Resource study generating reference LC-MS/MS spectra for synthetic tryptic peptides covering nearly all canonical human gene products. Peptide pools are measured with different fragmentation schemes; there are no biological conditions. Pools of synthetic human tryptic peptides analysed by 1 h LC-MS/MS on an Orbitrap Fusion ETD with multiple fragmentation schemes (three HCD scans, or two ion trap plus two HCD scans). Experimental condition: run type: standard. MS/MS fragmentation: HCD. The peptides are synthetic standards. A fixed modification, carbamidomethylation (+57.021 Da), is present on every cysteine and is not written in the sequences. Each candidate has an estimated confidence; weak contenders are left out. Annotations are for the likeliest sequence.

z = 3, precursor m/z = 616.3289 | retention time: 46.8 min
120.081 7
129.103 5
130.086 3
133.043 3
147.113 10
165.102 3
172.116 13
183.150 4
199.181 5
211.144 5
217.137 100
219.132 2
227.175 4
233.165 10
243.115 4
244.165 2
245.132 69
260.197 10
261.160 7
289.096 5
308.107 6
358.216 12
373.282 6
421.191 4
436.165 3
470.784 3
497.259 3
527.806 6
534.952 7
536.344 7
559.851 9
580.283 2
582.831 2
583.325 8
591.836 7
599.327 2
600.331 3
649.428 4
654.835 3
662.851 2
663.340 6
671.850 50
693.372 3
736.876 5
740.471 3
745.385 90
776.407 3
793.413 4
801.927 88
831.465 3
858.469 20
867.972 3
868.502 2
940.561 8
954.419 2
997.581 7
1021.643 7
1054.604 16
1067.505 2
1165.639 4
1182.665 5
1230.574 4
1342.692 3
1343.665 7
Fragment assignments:
- y1 +K, 147.113
- y2 +L, 260.197
- y3 +L, 373.282
- y4 +Y, 536.344
- y5 +L, 649.428
- y8 +PGH, 940.561
- y8++, 470.784
- y9 +G, 997.581
- y10 +G, 1054.604
- y10++, 527.806
- y11 +Q, 1182.665
- y11++, 591.836
- y12 +C, 1342.692
- y12++, 671.850
- y13++ +F, 745.385
- y13+++, 497.259
- y14++ +I, 801.927
- y14+++, 534.952
- y15++ +L, 858.469
- b2 +ML, 245.132
- b3 +I, 358.216
- y1-H2O, 129.103
- y1-NH3, 130.086
- y11-NH3, 1165.639
- y11-NH3++, 583.325
- y12-NH3++, 663.340
- y13-NH3++, 736.876
- y14-NH3++, 793.413
- a2, 217.137
- int(LI-CO), 199.181
- int(LI), 227.175
- int(IF-CO), 233.165
- int(IF), 261.160
- int(CQ), 289.096
- int(FC), 308.107
- int(IFC), 421.191
- int(FCQ), 436.165
- imm(F), 120.081
- imm(C(cam)), 133.043
Assignment: MLIFCQGGPGHLYLLK 0.99
PTMs: only the fixed ones
Theoretical neutral mass: 1845.9634 Da
Backbone bonds with an ion: 13 of 15